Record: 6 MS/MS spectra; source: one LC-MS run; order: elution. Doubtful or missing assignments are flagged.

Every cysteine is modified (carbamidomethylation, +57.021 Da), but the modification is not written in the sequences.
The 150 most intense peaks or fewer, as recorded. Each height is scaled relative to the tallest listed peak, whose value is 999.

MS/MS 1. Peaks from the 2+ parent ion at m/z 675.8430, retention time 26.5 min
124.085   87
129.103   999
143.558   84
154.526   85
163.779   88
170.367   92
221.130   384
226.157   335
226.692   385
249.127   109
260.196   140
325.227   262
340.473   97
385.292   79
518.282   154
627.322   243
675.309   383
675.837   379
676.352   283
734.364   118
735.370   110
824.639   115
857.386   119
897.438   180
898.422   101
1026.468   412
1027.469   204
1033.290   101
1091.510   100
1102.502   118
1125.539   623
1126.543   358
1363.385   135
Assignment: PKVEYSEEELK
ID confidence: 0.99
Monoisotopic mass: 1349.6715 Da
Bond coverage: 7 of 10
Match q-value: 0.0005
Residues the ladder does not order: S6-E7, L10-K11
Matched peaks:
ion	m/z
y2	260.196
y4	518.282
y6	734.364
y7	897.438
y8	1026.468
y9	1125.539
y10^2+	627.322
b2	226.157
b3	325.227
b9	1091.510
y1-H2O	129.103
y6 M+1	735.370
y8 M+1	1027.469
y9 M+1	1126.543

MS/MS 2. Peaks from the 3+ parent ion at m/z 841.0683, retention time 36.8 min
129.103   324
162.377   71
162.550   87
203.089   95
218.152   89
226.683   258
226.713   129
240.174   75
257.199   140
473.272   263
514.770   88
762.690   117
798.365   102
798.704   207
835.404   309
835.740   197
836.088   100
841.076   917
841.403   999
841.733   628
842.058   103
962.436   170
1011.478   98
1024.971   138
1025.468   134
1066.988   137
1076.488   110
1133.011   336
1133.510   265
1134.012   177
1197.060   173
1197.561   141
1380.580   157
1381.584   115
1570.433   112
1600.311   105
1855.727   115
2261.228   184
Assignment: KKDQVTAQEIFQDNHEDGPTAK with a sodium ion in place of a proton (+21.982 Da) (unlocalised)
ID confidence: 0.40
Other candidates: anything else (confidence 0.60)
Matched peaks:
ion	m/z
y2	218.152
y5	473.272
y12	1380.580
y18^2+	1011.478
y20^2+	1133.011
y21^2+	1197.060
b2	257.199
b2^2+	129.103
b9^2+	514.770
b17^2+	1024.971
y19-NH3^2+	1066.988
b2-NH3	240.174
precursor-NH3^3+	835.404
precursor^3+	841.076
precursor-NH3^3+ M+1	835.740
precursor^3+ M+1	841.403
precursor^3+ M+2	841.733
b17^2+ M+1	1025.468
y20^2+ M+1	1133.510
y20^2+ M+2	1134.012
y21^2+ M+1	1197.561
y12 M+1	1381.584

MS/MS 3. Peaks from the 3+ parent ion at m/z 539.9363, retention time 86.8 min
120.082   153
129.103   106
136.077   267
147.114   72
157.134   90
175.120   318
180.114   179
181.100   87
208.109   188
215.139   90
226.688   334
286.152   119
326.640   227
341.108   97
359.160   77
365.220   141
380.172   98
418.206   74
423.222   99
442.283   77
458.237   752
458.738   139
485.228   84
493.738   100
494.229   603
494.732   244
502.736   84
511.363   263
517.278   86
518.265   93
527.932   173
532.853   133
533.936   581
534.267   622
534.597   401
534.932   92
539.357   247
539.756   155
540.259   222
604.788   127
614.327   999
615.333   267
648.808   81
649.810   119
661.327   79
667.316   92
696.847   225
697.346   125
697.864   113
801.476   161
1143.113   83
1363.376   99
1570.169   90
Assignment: QPAIISQLDPVNER plus a calcium ion in place of two protons (+37.947 Da), site not determined
ID confidence: 0.90
Matched peaks:
ion	m/z
y1	175.120
y3	418.206
y4	517.278
y5	614.327
y10^2+	604.788
y11^2+	661.327
y12^2+	696.847
y2-H2O	286.152
b2-H2O	208.109
precursor-H2O^3+	533.936
precursor-NH3^3+	534.267
precursor-NH3^3+ M+1	534.597
precursor-NH3^3+ M+2	534.932
y5 M+1	615.333
y12^2+ M+1	697.346

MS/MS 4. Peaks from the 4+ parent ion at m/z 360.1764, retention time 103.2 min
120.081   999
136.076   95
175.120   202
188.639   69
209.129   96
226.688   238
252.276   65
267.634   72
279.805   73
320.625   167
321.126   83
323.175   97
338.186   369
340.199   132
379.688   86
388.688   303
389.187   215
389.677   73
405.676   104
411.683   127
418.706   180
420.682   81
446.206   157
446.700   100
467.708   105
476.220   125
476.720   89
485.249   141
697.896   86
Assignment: KPGGFDISLFYR plus a calcium ion in place of two protons (+37.947 Da), site not determined
ID confidence: 0.90
Matched peaks:
ion	m/z
y1	175.120
y2	338.186
y3	485.249
y7^2+	476.220
b4	340.199
b6^2+	320.625
b8^2+	420.682
y7-NH3^2+	467.708
b2-NH3	209.129
b4-NH3	323.175
b8-H2O^2+	411.683
imm. F	120.081
imm. Y	136.076
b6^2+ M+1	321.126
y7^2+ M+1	476.720

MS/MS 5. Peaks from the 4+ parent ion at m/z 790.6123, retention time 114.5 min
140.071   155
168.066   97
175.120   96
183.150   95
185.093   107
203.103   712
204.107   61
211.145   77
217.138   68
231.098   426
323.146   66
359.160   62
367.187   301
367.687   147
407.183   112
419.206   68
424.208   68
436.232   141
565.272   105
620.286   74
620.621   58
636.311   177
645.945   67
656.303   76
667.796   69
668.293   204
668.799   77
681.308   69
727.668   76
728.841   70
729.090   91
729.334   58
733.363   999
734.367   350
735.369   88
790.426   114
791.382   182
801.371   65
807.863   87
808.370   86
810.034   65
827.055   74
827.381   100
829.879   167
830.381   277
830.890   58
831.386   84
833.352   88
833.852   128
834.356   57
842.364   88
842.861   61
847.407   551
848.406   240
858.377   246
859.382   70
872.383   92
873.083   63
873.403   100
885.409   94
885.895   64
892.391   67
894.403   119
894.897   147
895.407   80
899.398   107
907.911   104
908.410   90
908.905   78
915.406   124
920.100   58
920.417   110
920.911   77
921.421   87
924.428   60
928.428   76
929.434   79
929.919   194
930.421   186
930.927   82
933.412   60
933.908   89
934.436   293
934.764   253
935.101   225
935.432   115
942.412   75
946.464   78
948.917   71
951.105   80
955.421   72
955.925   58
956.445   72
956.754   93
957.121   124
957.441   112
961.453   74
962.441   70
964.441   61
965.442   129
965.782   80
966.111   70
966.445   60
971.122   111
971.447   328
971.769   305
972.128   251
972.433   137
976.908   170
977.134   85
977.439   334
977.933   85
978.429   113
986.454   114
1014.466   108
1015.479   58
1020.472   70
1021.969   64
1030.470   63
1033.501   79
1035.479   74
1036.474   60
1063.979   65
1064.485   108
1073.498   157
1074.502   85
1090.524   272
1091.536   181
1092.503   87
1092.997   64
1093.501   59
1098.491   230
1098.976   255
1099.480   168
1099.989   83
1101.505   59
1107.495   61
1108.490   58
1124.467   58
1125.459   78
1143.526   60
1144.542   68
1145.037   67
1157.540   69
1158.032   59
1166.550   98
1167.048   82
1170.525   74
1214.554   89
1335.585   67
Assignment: no reliable match

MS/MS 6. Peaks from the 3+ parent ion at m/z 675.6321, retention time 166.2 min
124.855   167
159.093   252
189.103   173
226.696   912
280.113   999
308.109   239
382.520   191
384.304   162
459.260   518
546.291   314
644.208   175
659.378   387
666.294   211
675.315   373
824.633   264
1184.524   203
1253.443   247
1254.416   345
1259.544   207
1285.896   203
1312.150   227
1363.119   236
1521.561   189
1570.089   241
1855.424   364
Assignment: CFLSWFCDDILSPNTK, carrying a sodium ion in place of a proton (+21.982 Da) at an undetermined site
ID confidence: 0.40
Other candidates: anything else (confidence 0.60)
Matched peaks:
ion	m/z
y4	459.260
y5	546.291
y6	659.378
y10	1184.524
y11^2+	666.294
b2	308.109
b9	1253.443
a2	280.113
imm. W	159.093

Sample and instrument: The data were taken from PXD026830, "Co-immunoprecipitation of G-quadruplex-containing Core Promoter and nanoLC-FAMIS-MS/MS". Organism(s): Homo sapiens. The study asks how G-quadruplex structures in core promoter DNA influence transcription by identifying nuclear proteins that bind a biotin-labeled G4-forming core promoter DNA. Pull-downs with HEK293T nuclear extract were done with or without the G4-stabilizing ligand TMPyP4 (20 µM). Biotinylated G4-containing core promoter DNA on streptavidin beads incubated with HEK293T nuclear extract ± TMPyP4; on-bead two-step trypsin digestion in urea, C18 StageTip desalting; EASY-nLC Hypersil GOLD C18, 3 h gradient, Orbitrap Exploris 480 with FAIMS Pro. The sample: strain: HEK293T; material: nuclear extract; extract: pull-down with biotinylated G4-containing core promoter DNA; treatment: vehicle (DMSO). Digestion was done with trypsin. Instrument: Orbitrap Exploris 480 (fragmentation by HCD).